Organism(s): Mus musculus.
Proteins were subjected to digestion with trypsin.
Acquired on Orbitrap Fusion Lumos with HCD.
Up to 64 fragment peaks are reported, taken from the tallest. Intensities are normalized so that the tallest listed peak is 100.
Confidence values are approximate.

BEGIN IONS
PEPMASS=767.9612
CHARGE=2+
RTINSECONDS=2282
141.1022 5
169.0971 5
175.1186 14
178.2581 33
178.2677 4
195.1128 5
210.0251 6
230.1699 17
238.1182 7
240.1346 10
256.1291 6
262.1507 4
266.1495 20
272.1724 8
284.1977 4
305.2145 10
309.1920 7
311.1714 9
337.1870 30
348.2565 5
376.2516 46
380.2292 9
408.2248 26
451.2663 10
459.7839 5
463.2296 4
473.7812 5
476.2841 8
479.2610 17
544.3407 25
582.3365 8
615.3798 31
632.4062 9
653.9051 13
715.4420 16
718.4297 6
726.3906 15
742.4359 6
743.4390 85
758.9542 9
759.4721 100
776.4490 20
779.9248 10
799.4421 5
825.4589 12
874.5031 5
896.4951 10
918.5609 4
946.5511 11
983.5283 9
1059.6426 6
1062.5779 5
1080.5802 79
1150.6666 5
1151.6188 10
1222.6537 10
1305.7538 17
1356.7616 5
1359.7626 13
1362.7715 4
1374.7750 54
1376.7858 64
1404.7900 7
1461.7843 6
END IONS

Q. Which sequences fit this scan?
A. VEK[TMTpro]DGLILTSR 99%

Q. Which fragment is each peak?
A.
175.1186 → y1 +R
262.1507 → y2 +S
476.2841 → y4 +LT
759.4721 → y7 +GLI
874.5031 → y8 +D
653.9051 → y9 2+ +K[TMTpro]
718.4297 → y10 2+ +E
776.4490 → b4
946.5511 → b6 +GL
473.7812 → b6 2+
1059.6426 → b7 +I
742.4359 → y7-NH3
918.5609 → a6
758.9542 → precursor-H2O 2+
284.1977 → internal GLI
305.2145 → cleaved tag

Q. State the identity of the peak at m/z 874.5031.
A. The peak at m/z 874.5031 is y8: the last 8 residues (DGLILTSR), charge 1+.

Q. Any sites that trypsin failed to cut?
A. Count: 1. Location: after K3.